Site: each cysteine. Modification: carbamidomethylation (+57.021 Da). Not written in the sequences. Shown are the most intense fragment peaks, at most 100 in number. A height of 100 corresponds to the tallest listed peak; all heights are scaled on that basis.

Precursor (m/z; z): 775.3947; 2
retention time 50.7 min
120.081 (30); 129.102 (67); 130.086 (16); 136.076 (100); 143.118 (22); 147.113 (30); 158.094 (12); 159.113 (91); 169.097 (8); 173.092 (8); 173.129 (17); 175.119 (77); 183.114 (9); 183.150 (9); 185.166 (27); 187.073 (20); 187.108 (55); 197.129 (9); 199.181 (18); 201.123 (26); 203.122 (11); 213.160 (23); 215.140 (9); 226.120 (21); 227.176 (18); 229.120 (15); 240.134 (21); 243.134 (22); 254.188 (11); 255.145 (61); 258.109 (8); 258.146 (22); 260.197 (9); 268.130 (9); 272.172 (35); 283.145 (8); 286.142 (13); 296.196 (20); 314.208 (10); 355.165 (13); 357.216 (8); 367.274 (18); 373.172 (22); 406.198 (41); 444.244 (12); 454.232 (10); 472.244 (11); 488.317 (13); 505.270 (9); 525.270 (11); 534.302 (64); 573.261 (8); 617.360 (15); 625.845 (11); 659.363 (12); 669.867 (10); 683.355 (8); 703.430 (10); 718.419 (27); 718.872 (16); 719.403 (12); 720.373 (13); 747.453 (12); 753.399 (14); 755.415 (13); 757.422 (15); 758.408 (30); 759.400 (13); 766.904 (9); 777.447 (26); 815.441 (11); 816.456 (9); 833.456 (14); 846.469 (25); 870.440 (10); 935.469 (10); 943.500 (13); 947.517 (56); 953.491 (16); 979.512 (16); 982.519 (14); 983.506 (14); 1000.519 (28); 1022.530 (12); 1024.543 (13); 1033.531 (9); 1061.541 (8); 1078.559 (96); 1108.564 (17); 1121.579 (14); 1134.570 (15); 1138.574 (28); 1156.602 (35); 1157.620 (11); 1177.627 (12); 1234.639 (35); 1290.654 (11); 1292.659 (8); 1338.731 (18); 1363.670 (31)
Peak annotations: 175.119: y1 +R, 488.317: y4 +TVL, 617.360: y5 +E, 846.469: y7 +QT, 947.517: y8 +T, 1078.559: y9 +M, 1177.627: y10 +V, 1234.639: y11 +G, 187.108: b2 +SV, 373.172: b4 +EG, 472.244: b5 +V, 158.094: y1-NH3, 1061.541: y9-NH3, 169.097: b2-H2O, 355.165: b4-H2O, 454.232: b5-H2O, 159.113: a2, 444.244: a5, 268.130: internal VEG-H2O, 286.142: internal VEG, 296.196: internal TVL-H2O, 314.208: internal TVL
Peptide: SVEGVMTQTETVLR
How sure: 99%
PTMs: none; Calculated monoisotopic mass: 1548.7818 Da; Mass error: -4.5 ppm; Matched intensity: 30%; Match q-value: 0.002; Order not shown by the fragments: S1-V2, Q8-T9, T11-L13

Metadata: Sample conditions: organism: Metallosphaera javensis and Candidatus Micrarchaeota ARM-1; material: whole cells; treatment: co-culture with symbiont ARM-1. Protease for the digest: trypsin. Instrument: Orbitrap Exploris 480, HCD.